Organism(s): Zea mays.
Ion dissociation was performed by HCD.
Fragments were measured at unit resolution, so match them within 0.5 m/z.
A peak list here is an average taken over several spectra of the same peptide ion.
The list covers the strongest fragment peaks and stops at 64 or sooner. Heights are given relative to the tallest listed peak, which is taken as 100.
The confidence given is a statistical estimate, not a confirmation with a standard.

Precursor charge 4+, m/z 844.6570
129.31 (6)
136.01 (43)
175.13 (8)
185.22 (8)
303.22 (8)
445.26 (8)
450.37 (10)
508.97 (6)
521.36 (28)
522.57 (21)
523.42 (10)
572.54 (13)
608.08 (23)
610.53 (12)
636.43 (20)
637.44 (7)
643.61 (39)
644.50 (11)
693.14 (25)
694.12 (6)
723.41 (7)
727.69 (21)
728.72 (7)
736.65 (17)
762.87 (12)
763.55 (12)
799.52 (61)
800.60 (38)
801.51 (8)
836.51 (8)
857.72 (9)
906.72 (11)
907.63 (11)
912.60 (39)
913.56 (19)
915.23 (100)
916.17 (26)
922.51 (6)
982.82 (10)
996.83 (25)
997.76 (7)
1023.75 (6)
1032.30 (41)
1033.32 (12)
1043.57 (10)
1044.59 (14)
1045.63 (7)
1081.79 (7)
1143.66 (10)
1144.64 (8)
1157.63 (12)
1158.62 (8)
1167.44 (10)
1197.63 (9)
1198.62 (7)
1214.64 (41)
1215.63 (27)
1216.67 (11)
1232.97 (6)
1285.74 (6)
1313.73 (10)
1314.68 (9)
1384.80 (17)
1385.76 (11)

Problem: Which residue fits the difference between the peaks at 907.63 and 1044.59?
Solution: The two peaks differ by 136.96; this matches histidine (H), residue mass 137.06.

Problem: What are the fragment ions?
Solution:
y1 +R: 175.13
y2 +Q: 303.22
y3 +F: 450.37
y4 +A: 521.36
y5 +D: 636.43
y6 +Y: 799.52
y7 +I: 912.60
y8 +M: 1043.57
y9 +N: 1157.63
y10 +G: 1214.64
y11 +V: 1313.73
b6: 723.41
b7 +I: 836.51
b8 +A: 907.63
b9 +H: 1044.59
b10 +V: 1143.66
b10(2+): 572.54
b12 +AA: 1285.74
b12(2+): 643.61
b14(2+) +VS: 736.65
b17(2+) +AGN: 857.72
b18(2+) +D: 915.23
b18(3+): 610.53
b20(2+) +YA: 1032.30
b23(2+) +VGN: 1167.44
b24(2+) +M: 1232.97
y10-NH3: 1197.63
b15-H2O(2+): 762.87
a2: 185.22
b11(2+) or y10(2+): 608.08
b13(2+) or y12(2+): 693.14
b19(2+) or y18(2+): 996.83
b13 or y12: 1384.80
imm(Y): 136.01
y5+i: 637.44
y7+i: 913.56
b9+i: 1045.63
b10+i: 1144.64
y9+i: 1158.62
y10-NH3+i: 1198.62
y10+i: 1215.63
y11+i: 1314.68

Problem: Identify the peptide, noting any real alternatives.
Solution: VIEDHEIAHVAAVSAGNDYAVGNMIYDAFQR [99%]

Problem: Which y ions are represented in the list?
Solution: y1, y2, y3, y4, y5, y6, y7, y8, y9, y10 and y11.

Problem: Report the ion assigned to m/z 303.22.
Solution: The ion y2 accounts for m/z 303.22: the last 2 residues (QR), charge 1+.